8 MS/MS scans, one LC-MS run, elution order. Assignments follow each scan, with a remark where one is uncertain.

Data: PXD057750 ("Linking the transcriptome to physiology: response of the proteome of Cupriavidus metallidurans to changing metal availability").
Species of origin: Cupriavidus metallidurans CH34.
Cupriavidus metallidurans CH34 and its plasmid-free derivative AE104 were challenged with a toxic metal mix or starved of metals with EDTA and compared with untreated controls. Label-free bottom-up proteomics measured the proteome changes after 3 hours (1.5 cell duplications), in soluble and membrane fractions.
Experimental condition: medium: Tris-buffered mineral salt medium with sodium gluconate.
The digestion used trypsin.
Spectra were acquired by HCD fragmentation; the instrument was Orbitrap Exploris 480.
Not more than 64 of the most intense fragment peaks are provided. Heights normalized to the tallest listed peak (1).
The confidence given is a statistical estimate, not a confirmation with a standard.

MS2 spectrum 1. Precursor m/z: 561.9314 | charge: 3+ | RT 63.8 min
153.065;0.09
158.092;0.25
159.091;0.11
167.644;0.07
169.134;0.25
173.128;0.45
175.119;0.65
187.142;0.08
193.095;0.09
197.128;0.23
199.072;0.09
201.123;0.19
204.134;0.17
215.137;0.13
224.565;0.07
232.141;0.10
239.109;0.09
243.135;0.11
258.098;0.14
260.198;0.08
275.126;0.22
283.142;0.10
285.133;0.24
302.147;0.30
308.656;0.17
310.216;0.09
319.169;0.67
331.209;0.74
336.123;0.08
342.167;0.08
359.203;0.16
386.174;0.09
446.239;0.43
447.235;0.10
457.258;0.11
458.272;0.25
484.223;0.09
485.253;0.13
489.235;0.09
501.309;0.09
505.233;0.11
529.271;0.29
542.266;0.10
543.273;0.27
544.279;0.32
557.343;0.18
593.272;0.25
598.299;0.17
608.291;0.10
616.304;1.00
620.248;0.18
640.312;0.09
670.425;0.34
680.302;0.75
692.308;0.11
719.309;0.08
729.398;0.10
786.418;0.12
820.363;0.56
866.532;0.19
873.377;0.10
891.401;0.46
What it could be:
1. TVFHGYDALSM[+15.9949]DGVR 99%
Mods: oxidation on M11
Molecular formula: C73H110N20O24S
Share of listed intensity explained: 48%
Bonds covered: 10 of 14
Order taken from the database: T1-V2, F3-H4, Y6-D7, G13-V14
Matched peaks: {"175.119": "y1", "331.209": "y3", "446.239": "y4", "593.272": "y5", "680.302": "y6", "201.123": "b2", "485.253": "b4", "542.266": "b5", "820.363": "b7", "891.401": "b8", "158.092": "y1-NH3", "529.271": "y5-CH4SO", "616.304": "y6-CH4SO", "873.377": "b8-H2O", "173.128": "a2", "457.258": "a4"}
Apparently also in the isolation window: EEPVLVVPSR (2+), giving y3 359.203, y4 458.272, y5 557.343, y6 670.425

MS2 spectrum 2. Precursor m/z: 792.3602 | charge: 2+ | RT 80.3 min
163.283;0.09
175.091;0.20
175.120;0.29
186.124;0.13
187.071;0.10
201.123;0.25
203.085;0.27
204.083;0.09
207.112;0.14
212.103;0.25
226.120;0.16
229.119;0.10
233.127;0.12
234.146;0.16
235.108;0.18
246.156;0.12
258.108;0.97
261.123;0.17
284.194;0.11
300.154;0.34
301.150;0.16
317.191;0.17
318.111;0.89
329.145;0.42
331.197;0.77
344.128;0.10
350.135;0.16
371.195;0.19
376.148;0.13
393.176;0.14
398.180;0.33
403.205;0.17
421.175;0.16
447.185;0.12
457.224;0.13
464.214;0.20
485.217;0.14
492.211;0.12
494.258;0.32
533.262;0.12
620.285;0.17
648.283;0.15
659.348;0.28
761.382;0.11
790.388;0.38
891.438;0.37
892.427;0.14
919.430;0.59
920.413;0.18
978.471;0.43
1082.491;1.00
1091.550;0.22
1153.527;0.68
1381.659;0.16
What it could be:
1. MADLAYEMNVEAAR 99%
Mods: none
Molecular formula: C66H106N18O23S2
Share of listed intensity explained: 40%
Bonds covered: 10 of 13
Order taken from the database: M1-A2, N9-E11
Matched peaks: {"175.120": "y1", "246.156": "y2", "317.191": "y3", "659.348": "y6", "790.388": "y7", "919.430": "y8", "1082.491": "y9", "1153.527": "y10", "1381.659": "y12", "203.085": "b2", "318.111": "b3", "175.091": "a2", "300.154": "internal-ADL", "371.195": "internal-ADLA"}
Apparently also in the isolation window: AADAYISPNWYPSK (2+), giving y2 234.146, b3 258.108, b4 329.145, y3 331.197, b5 492.211, y4 494.258, y7 891.438, y8 978.471, y9 1091.550

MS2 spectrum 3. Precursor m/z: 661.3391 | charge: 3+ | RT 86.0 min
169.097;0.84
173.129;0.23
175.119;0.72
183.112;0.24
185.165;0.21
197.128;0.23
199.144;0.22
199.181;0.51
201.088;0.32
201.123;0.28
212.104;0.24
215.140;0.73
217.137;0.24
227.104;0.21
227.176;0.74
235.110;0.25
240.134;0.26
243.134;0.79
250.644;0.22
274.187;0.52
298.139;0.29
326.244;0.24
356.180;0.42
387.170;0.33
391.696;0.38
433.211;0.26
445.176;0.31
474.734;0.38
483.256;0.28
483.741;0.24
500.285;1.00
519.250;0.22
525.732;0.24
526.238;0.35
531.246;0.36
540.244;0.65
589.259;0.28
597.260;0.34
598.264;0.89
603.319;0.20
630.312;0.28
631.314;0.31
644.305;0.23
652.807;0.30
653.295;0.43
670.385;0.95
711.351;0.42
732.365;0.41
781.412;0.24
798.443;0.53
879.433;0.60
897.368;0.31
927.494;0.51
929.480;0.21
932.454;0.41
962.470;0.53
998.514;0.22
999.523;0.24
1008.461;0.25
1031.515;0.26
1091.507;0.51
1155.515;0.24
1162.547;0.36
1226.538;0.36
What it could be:
1. M[+15.9949]PAAPNIATTAEQGLPEVR 99%
Mods: oxidation on M1
Molecular formula: C84H140N24O29S
Share of listed intensity explained: 30%
Bonds covered: 10 of 18
Order taken from the database: M1-A4, P5-N6, A8-T10, G14-L15, P16-E17
Matched peaks: {"175.119": "y1", "274.187": "y2", "500.285": "y4", "250.644": "y4++", "670.385": "y6", "798.443": "y7", "927.494": "y8", "998.514": "y9", "387.170": "b4", "598.264": "b6", "711.351": "b7", "483.256": "y4-NH3", "781.412": "y7-NH3", "240.134": "internal-PAA", "999.523": "y9 isotope"}

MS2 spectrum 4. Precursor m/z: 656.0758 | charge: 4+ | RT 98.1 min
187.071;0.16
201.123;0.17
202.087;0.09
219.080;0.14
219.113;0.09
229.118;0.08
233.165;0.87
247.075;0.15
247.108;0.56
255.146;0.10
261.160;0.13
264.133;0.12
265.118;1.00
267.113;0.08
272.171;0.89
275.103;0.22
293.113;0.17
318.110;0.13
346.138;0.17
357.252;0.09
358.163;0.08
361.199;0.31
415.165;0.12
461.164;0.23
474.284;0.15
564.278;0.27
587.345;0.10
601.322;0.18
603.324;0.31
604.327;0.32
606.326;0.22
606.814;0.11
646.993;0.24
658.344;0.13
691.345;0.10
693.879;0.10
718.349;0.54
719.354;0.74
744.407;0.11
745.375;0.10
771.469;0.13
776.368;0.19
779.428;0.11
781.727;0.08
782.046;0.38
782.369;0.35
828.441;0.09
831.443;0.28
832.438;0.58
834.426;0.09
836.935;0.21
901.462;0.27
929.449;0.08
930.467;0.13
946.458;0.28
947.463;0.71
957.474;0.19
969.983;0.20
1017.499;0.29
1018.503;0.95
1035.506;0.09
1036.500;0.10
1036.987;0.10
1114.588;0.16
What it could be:
1. FIQYMHEDATALGVIRPDYEPR 90%
Mods: none
Molecular formula: C118H177N31O35S
Share of listed intensity explained: 24%
Bonds covered: 10 of 21
Order taken from the database: F1-I2, Q3-Y4, A9-L12, G13-R16, P17-D18, Y19-E20, P21-R22
Matched peaks: {"272.171": "y2", "564.278": "y4", "776.368": "y6", "601.322": "y10++", "779.428": "y14++", "836.935": "y15++", "901.462": "y16++", "969.983": "y17++", "646.993": "y17+++", "1035.506": "y18++", "261.160": "b2", "255.146": "y2-NH3", "233.165": "a2"}
Apparently also in the isolation window: EYADLDEIWR (2+), giving b2 293.113, y2 361.199, y3 474.284, y4 603.324, y5 718.349, y6 831.443, y7 946.458, y8 1017.499

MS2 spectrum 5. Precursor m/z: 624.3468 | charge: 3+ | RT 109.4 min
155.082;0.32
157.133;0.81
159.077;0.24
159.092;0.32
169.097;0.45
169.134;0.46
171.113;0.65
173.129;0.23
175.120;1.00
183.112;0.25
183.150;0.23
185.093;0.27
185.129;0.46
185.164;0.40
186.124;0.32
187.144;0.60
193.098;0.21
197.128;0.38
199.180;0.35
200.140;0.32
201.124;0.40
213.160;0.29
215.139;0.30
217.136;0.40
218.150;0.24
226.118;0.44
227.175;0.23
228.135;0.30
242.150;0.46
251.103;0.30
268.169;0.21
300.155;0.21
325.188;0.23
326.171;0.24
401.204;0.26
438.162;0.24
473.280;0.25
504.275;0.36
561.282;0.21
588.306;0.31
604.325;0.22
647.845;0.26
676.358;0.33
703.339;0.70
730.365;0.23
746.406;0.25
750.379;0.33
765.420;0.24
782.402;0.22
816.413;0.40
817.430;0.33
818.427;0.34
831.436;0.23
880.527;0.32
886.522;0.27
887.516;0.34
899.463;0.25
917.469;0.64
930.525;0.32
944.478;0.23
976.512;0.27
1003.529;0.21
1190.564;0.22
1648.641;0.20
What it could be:
1. VAAIQTVTGITLDDNLAR 90%
Mods: none
Molecular formula: C80H139N23O28
Share of listed intensity explained: 23%
Bonds covered: 8 of 17
Order taken from the database: V1-A2, I4-I10, N15-A17
Matched peaks: {"175.120": "y1", "473.280": "y4", "588.306": "y5", "703.339": "y6", "816.413": "y7", "917.469": "y8", "171.113": "b2", "242.150": "b3", "899.463": "y8-H2O", "750.379": "y14-NH3++"}

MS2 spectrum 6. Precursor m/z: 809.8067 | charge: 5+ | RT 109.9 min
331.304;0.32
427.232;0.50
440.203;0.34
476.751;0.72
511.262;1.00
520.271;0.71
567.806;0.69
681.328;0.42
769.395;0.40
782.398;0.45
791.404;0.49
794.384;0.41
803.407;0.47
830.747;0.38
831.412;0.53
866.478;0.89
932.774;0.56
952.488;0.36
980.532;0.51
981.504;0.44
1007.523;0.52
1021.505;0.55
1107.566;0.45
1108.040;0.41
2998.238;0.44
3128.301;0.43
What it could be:
1. VHRPEYVASLVAM[+15.9949]SPATGYHPIDPDTLMNPHTLTAAR 60%
2. none of these 40%
Matched peaks: {"866.478": "y8", "980.532": "y9", "769.395": "y14++", "782.398": "b6", "952.488": "b8", "476.751": "b8++", "520.271": "b9++", "511.262": "b9-H2O++", "567.806": "b10-H2O++"}

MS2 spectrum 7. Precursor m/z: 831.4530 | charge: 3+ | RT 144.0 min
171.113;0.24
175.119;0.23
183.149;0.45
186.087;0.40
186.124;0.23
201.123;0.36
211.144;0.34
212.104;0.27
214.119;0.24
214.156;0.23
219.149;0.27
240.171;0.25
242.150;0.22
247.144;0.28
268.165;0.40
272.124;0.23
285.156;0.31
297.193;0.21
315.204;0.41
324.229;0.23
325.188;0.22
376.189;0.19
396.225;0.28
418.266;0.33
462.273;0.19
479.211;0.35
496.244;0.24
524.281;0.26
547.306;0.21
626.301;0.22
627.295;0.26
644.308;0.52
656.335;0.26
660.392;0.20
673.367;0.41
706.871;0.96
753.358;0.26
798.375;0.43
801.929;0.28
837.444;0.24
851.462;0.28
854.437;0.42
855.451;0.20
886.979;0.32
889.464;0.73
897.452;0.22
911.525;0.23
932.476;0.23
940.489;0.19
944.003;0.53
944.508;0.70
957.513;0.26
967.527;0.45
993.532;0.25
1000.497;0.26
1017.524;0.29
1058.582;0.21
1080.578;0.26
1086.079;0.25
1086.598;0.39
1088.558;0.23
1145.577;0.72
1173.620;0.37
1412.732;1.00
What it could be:
1. QIVGDMPLLIPGIGAQGGDIEATVK 99%
Mods: none
Molecular formula: C110H186N28O35S
Share of listed intensity explained: 44%
Bonds covered: 12 of 24
Order taken from the database: Q1-I2, V3-M6, P7-L8, P11-I13, G17-D19, A22-K25
Matched peaks: {"418.266": "y4", "547.306": "y5", "660.392": "y6", "889.464": "y9", "1017.524": "y10", "1088.558": "y11", "1145.577": "y12", "1412.732": "y15", "706.871": "y15++", "242.150": "b2", "644.308": "b6", "854.437": "b8", "967.527": "b9", "201.123": "y4-NH3++", "1000.497": "y10-NH3", "496.244": "b5-NH3", "626.301": "b6-H2O", "214.156": "a2", "268.165": "internal-IPG", "272.124": "internal-VGD", "324.229": "internal-PLL", "325.188": "internal-PGIG", "396.225": "internal-PGIGA", "524.281": "internal-PGIGAQ"}

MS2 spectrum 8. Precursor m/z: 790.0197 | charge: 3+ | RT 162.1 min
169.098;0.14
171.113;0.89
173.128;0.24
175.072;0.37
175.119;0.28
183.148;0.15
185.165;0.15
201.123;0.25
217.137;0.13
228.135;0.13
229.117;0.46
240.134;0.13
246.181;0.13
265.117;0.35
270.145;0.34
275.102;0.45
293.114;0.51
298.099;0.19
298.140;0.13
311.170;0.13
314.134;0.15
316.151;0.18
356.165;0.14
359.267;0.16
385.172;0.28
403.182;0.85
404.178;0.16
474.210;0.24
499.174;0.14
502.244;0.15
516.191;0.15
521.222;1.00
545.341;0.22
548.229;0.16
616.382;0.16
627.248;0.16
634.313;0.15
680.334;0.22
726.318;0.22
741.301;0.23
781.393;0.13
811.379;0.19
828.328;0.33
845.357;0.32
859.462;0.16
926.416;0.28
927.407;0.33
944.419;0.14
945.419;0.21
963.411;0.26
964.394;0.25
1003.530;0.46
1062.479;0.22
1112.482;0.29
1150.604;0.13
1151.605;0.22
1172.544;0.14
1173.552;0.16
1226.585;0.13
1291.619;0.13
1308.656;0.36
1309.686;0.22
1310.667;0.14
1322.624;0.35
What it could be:
1. GMNDMLPTDAPLWDMFESAAR 90%
Mods: none
Molecular formula: C102H154N26O33S3
Share of listed intensity explained: 12%
Bonds covered: 6 of 20
Order taken from the database: G1-A10, P11-L12, F16-A20
Matched peaks: {"175.119": "y1", "680.334": "y6", "811.379": "y7", "926.416": "y8", "1112.482": "y9", "1322.624": "y11", "548.229": "y9-NH3++", "741.301": "b7-H2O"}
Apparently also in the isolation window: VAVGTFGSGWAWLVK (2+), giving b2 171.113, y2 246.181, y3 359.267, y4 545.341, y5 616.382, y10 1150.604